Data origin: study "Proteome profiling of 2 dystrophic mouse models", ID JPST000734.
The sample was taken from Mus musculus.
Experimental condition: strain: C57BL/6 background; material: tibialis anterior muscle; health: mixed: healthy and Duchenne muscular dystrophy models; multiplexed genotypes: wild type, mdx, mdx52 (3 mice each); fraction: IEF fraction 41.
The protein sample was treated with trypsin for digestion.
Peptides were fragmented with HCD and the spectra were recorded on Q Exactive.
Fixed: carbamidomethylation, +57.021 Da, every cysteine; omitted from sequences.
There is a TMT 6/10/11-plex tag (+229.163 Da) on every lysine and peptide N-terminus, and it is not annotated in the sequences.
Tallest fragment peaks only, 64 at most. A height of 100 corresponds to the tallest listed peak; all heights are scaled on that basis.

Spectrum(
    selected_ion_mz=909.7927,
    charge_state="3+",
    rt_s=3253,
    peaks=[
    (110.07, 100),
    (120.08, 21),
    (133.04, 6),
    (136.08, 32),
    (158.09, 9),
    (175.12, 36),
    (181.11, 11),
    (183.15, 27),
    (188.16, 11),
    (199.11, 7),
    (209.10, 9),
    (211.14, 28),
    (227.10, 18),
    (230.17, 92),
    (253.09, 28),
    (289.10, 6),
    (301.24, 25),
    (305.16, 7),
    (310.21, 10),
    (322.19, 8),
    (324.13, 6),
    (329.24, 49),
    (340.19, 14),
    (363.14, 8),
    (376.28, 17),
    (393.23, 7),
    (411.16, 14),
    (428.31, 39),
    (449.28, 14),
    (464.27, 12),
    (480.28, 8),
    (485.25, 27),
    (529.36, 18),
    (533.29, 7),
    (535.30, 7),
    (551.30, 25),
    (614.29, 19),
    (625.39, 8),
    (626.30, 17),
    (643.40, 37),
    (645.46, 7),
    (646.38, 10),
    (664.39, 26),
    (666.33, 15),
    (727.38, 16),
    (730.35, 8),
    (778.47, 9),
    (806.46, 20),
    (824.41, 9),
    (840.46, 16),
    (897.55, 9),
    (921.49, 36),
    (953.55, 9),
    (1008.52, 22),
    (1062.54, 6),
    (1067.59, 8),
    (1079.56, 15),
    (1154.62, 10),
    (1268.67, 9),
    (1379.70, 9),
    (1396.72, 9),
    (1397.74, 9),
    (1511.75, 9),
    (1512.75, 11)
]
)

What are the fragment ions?
175.12 [y1 +R] | 322.19 [y2 +F] | 485.25 [y3 +Y] | 614.29 [y4 +E] | 727.38 [y5 +I] | 840.46 [y6 +L] | 953.55 [y7 +L] | 1067.59 [y8 +N] | 1154.62 [y9 +S] | 1268.67 [y10 +N] | 1396.72 [y11 +Q] | 1511.75 [y12 +D] | 329.24 [b1 +V] | 428.31 [b2 +V] | 529.36 [b3 +T] | 643.40 [b4 +N] | 806.46 [b5 +Y] | 921.49 [b6 +N[+0.9840]] | 1008.52 [b7 +S] | 1079.56 [b8 +A] | 666.33 [b10++ +HD] | 730.35 [b11++ +Q] | 158.09 [y1-NH3] | 305.16 [y2-NH3] | 1379.70 [y11-NH3] | 625.39 [b4-H2O] | 301.24 [a1] | 778.47 [a5] | 181.11 [int AH-CO] | 209.10 [int AH] | 253.09 [int HD] | 324.13 [int AHD] | 411.16 [int N[+0.9840]SAH] | 110.07 [imm. H] | 120.08 [imm. F] | 136.08 [imm. Y] | 230.17 [cleaved tag] | 1512.75 [y12 isotope]

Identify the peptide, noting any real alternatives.
VVTNYN[+0.9840]SAHDQNSNLLIEYFR [99%]